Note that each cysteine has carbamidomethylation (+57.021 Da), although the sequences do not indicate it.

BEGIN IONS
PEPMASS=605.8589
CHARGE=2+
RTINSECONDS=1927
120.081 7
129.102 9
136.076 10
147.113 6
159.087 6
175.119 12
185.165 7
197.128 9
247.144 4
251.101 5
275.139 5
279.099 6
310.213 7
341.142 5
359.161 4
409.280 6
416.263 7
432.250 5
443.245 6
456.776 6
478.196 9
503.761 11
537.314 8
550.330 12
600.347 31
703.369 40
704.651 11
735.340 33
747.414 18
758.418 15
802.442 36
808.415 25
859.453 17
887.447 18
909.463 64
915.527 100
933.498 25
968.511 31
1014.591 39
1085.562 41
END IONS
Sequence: VPVLVATDVAAR
Confidence: high
Could also be: n/a
PTMs: none; Intensity explained: 36%; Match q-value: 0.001; Taxon: Chlamydomonas reinhardtii; Measured neutral mass: 1209.703 Da; Residues the ladder does not order: V1-P2, A6-D8, V9-A11
Assigned peaks:
175.119 → y1+
416.263 → y4+
703.369 → y7+
802.442 → y8+
915.527 → y9+
1014.591 → y10+
197.128 → b2+
409.280 → b4+
310.213 → internal-PVL

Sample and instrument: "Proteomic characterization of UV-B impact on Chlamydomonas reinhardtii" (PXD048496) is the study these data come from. Source organism: Chlamydomonas reinhardtii. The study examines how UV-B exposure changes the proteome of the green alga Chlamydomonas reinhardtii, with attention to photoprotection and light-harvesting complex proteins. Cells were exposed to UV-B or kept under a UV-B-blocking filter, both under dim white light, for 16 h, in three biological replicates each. The sample: material: cells, membrane-enriched pellet; treatment: UV-B; time: 16 h; medium: High Salt Medium. The digestion used trypsin. Tandem mass spectra were obtained on Q Exactive HF.